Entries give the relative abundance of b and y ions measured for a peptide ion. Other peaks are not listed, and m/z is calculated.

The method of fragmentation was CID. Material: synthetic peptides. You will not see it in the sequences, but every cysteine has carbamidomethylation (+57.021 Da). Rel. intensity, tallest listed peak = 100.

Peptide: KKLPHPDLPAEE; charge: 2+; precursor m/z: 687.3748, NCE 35
(257.197 m/z, 4) "b2"
(277.103 m/z, 6) "y2"
(348.140 m/z, 2) "y3"
(351.227 m/z, 1) "b6^2+"
(370.281 m/z, 12) "b3"
(445.193 m/z, 42) "y4"
(454.211 m/z, 2) "y8^2+"
(465.282 m/z, 4) "b8^2+"
(467.334 m/z, 2) "b4"
(549.327 m/z, 20) "b10^2+"
(558.277 m/z, 37) "y5"
(559.280 m/z, 7) "y10^2+"
(604.393 m/z, 55) "b5"
(613.848 m/z, 100) "b11^2+"
(623.327 m/z, 33) "y11^2+"
(673.304 m/z, 4) "y6"
(701.446 m/z, 3) "b6"
(770.357 m/z, 53) "y7"
(816.473 m/z, 36) "b7"
(907.416 m/z, 7) "y8"
(929.557 m/z, 47) "b8"
(1004.468 m/z, 38) "y9"
(1026.609 m/z, 2) "b9"
(1097.647 m/z, 12) "b10"
(1117.552 m/z, 19) "y10"
(1226.689 m/z, 4) "b11"
(1245.647 m/z, 8) "y11"

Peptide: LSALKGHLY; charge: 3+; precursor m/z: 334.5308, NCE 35
(182.081 m/z, 3) "y1"
(201.123 m/z, 4) "b2"
(216.616 m/z, 1) "y3^2+"
(245.126 m/z, 1) "y4^2+"
(257.173 m/z, 1) "b5^2+"
(272.160 m/z, 1) "b3"
(285.684 m/z, 1) "b6^2+"
(295.165 m/z, 3) "y2"
(309.174 m/z, 1) "y5^2+"
(354.214 m/z, 5) "b7^2+"
(365.716 m/z, 2) "y6^2+"
(385.245 m/z, 1) "b4"
(401.235 m/z, 32) "y7^2+"
(410.756 m/z, 3) "b8^2+"
(432.224 m/z, 1) "y3"
(444.751 m/z, 100) "y8^2+"
(489.246 m/z, 1) "y4"
(570.361 m/z, 1) "b6"
(617.341 m/z, 1) "y5"
(707.420 m/z, 1) "b7"
(730.425 m/z, 1) "y6"

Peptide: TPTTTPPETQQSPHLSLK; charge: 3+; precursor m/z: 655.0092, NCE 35
(199.108 m/z, 3) "b2"
(260.197 m/z, 2) "y2"
(299.190 m/z, 2) "y5^2+"
(300.155 m/z, 2) "b3"
(347.229 m/z, 8) "y3"
(391.232 m/z, 3) "y7^2+"
(401.203 m/z, 3) "b4"
(455.261 m/z, 5) "y8^2+"
(460.313 m/z, 4) "y4"
(502.251 m/z, 16) "b5"
(519.291 m/z, 5) "y9^2+"
(597.372 m/z, 6) "y5"
(599.304 m/z, 13) "b6"
(634.336 m/z, 15) "y11^2+"
(682.862 m/z, 8) "y12^2+"
(694.425 m/z, 16) "y6"
(696.356 m/z, 2) "b7"
(731.388 m/z, 100) "y13^2+"
(752.357 m/z, 4) "b14^2+"
(781.457 m/z, 29) "y7"
(781.912 m/z, 29) "y14^2+"
(808.899 m/z, 7) "b15^2+"
(825.399 m/z, 10) "b8"
(832.436 m/z, 16) "y15^2+"
(852.415 m/z, 4) "b16^2+"
(882.960 m/z, 27) "y16^2+"
(908.957 m/z, 8) "b17^2+"
(909.515 m/z, 14) "y8"
(926.447 m/z, 3) "b9"
(931.486 m/z, 2) "y17^2+"
(1037.574 m/z, 3) "y9"
(1054.505 m/z, 2) "b10"
(1138.621 m/z, 1) "y10"
(1182.564 m/z, 1) "b11"
(1364.717 m/z, 1) "y12"
(1461.770 m/z, 1) "y13"
(1562.817 m/z, 1) "y14"

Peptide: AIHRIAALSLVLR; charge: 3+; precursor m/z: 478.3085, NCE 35
(144.605 m/z, 1) "y2^2+"
(175.119 m/z, 10) "y1"
(185.128 m/z, 11) "b2"
(239.648 m/z, 3) "b4^2+"
(250.681 m/z, 3) "y4^2+"
(288.203 m/z, 13) "y2"
(294.197 m/z, 9) "y5^2+"
(296.190 m/z, 10) "b5^2+"
(322.187 m/z, 5) "b3"
(331.708 m/z, 36) "b6^2+"
(350.739 m/z, 4) "y6^2+"
(367.227 m/z, 48) "b7^2+"
(386.258 m/z, 3) "y7^2+"
(387.271 m/z, 45) "y3"
(421.777 m/z, 13) "y8^2+"
(423.769 m/z, 72) "b8^2+"
(467.285 m/z, 47) "b9^2+"
(500.355 m/z, 100) "y4"
(523.827 m/z, 8) "b10^2+"
(556.369 m/z, 14) "y10^2+"
(573.361 m/z, 15) "b11^2+"
(587.388 m/z, 71) "y5"
(591.373 m/z, 6) "b5"
(624.899 m/z, 67) "y11^2+"
(629.903 m/z, 11) "b12^2+"
(662.410 m/z, 7) "b6"
(681.441 m/z, 5) "y12^2+"
(700.472 m/z, 14) "y6"
(733.447 m/z, 25) "b7"
(771.509 m/z, 15) "y7"
(842.546 m/z, 5) "y8"
(846.531 m/z, 15) "b8"
(933.563 m/z, 2) "b9"
(955.630 m/z, 1) "y9"

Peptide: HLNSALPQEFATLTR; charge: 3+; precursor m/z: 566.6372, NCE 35
(175.119 m/z, 1) "y1"
(183.100 m/z, 1) "b3^2+"
(245.653 m/z, 1) "y4^2+"
(251.150 m/z, 1) "b2"
(262.135 m/z, 1) "b5^2+"
(276.167 m/z, 14) "y2"
(281.171 m/z, 1) "y5^2+"
(318.677 m/z, 3) "b6^2+"
(365.193 m/z, 1) "b3"
(367.203 m/z, 2) "b7^2+"
(389.251 m/z, 13) "y3"
(419.227 m/z, 1) "y7^2+"
(431.233 m/z, 5) "b8^2+"
(452.225 m/z, 1) "b4"
(490.298 m/z, 23) "y4"
(495.754 m/z, 18) "b9^2+"
(523.262 m/z, 30) "b5"
(531.783 m/z, 87) "y9^2+"
(561.336 m/z, 18) "y5"
(569.288 m/z, 1) "b10^2+"
(588.325 m/z, 4) "y10^2+"
(604.807 m/z, 22) "b11^2+"
(636.346 m/z, 100) "b6"
(655.330 m/z, 19) "b12^2+"
(667.359 m/z, 1) "y12^2+"
(708.404 m/z, 16) "y6"
(711.872 m/z, 18) "b13^2+"
(724.381 m/z, 1) "y13^2+"
(733.399 m/z, 1) "b7"
(762.396 m/z, 13) "b14^2+"
(780.923 m/z, 1) "y14^2+"
(837.446 m/z, 10) "y7"
(861.458 m/z, 3) "b8"
(965.505 m/z, 1) "y8"
(990.500 m/z, 6) "b9"
(1062.558 m/z, 4) "y9"
(1137.569 m/z, 1) "b10"
(1208.606 m/z, 1) "b11"
(1309.654 m/z, 1) "b12"

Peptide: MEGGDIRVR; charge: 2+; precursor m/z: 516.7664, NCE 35
(175.119 m/z, 19) "y1"
(261.090 m/z, 15) "b2"
(272.190 m/z, 100) "y4^2+"
(274.187 m/z, 6) "y2"
(318.112 m/z, 4) "b3"
(358.214 m/z, 4) "y6^2+"
(375.133 m/z, 2) "b4"
(380.176 m/z, 5) "b7^2+"
(386.725 m/z, 87) "y7^2+"
(429.711 m/z, 7) "b8^2+"
(430.288 m/z, 7) "y3"
(451.246 m/z, 11) "y8^2+"
(490.160 m/z, 31) "b5"
(543.373 m/z, 54) "y4"
(658.399 m/z, 4) "y5"
(715.421 m/z, 3) "y6"
(759.345 m/z, 10) "b7"
(772.442 m/z, 13) "y7"
(858.414 m/z, 24) "b8"
(901.485 m/z, 2) "y8"